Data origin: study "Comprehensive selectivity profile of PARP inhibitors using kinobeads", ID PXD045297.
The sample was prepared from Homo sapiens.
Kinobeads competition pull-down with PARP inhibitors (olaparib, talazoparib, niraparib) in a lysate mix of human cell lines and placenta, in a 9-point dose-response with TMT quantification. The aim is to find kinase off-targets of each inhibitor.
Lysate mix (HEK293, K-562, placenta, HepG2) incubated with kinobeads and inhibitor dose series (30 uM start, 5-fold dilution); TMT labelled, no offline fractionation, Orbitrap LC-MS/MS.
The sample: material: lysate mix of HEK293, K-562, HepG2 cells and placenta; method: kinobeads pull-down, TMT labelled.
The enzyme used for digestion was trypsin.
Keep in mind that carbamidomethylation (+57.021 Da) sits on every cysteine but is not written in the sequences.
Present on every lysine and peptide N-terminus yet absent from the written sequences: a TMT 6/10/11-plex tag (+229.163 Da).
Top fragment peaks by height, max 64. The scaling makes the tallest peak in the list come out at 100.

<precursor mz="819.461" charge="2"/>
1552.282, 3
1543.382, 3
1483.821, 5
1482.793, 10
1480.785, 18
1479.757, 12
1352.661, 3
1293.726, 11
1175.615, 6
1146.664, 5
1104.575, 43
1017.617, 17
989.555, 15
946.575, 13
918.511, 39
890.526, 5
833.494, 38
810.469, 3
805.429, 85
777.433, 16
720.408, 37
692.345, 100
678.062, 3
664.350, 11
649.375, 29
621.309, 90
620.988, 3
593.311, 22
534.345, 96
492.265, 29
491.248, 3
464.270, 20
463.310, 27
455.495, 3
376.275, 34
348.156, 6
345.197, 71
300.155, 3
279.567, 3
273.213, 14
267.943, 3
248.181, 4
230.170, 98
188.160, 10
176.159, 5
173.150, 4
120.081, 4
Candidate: DFEALLADASK
ID confidence: very high
PTMs: only the fixed ones
Backbone bonds with an ion: 10 of 10
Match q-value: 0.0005
Protein: Protein mono-ADP-ribosyltransferase PARP16 (PARP16, Q8N5Y8)
Protein's organism: Homo sapiens
Neutral mass: 1636.907 Da
Residues the ladder does not order: none
Labelled peaks:
- 692.345: b4
- 230.170: tag ion
- 534.345: y3
- 621.309: b3
- 805.429: b5
- 345.197: b1
- 1104.575: b8
- 918.511: b6
- 833.494: y6
- 720.408: y5
- 376.275: y1
- 649.375: y4
- 492.265: b2
- 463.310: y2
- 593.311: a3
- 464.270: a2
- 1017.617: y8
- 777.433: a5
- 989.555: b7
- 946.575: y7
- 664.350: a4
- 1293.726: y10
- 348.156: int FEA
- 1175.615: b9
- 1146.664: y9
- 120.081: imm. F
- 300.155: int LAD